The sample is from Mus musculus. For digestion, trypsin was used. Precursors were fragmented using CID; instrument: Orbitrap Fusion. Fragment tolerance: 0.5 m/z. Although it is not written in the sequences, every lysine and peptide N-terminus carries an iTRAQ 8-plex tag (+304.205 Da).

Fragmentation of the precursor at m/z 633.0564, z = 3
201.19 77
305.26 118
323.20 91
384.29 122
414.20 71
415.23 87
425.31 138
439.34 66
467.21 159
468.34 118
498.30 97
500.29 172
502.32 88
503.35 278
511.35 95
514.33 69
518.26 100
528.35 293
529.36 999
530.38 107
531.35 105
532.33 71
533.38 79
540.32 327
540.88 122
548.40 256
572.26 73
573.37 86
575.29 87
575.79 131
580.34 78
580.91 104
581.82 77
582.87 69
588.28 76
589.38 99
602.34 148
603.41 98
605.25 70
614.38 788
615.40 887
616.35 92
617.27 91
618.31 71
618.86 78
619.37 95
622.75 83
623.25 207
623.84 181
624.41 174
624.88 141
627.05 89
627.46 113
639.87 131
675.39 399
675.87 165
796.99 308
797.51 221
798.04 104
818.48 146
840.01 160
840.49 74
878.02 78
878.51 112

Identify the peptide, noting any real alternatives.
KLNDAQAPK
How sure: confident

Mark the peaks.
- b_7^2+, 675.39
- b_4^2+, 540.32
- y_2, 548.40
- y_6^2+, 467.21
- y_3-NH3, 602.34
- y_5, 818.48
- b_6^2+, 639.87
- b_5^2+, 575.79
- y_8^2+, 580.91
- y_3, 619.37

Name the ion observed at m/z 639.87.
It is b_6^2+ at m/z 639.87: the first 6 residues (KLNDAQ), charge 2+.

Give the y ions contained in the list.
y2, y3, y5, y6 and y8.

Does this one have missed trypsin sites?
1, after K1.

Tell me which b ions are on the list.
b4, b5, b6 and b7.